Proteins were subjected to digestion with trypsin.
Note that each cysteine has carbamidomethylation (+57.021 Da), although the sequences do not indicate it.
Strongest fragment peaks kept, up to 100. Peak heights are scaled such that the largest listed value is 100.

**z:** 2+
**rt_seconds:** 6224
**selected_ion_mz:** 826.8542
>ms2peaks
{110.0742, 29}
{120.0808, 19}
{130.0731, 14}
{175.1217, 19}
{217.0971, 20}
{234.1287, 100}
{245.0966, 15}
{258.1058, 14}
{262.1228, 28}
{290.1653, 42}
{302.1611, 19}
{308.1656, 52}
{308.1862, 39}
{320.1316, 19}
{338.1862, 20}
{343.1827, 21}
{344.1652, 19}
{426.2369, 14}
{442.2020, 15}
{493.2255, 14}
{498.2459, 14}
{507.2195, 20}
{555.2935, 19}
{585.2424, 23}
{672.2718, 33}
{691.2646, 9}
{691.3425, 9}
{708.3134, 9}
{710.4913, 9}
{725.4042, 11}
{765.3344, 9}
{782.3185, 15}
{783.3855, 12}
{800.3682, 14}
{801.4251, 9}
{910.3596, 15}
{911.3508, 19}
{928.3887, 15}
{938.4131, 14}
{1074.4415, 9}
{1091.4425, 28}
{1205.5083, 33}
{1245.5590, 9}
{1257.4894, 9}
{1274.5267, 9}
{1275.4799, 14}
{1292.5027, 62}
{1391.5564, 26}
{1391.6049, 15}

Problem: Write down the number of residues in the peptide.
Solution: It has 13 residues.

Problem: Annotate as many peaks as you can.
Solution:
175.12: y1
338.19: y2
585.24: y4
672.27: y5
928.39: y7
1091.44: y8
1205.51: y9
1391.60: y11
262.12: b2
782.32: y6-H2O
911.35: y7-NH3
1074.44: y8-NH3
1274.53: y10-H2O
245.10: b2-NH3
343.18: b3-H2O
344.17: b3-NH3
507.22: internal YQQS
120.08: imm. F

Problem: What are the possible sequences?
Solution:
- NFVSNYQQSSCYR (99%)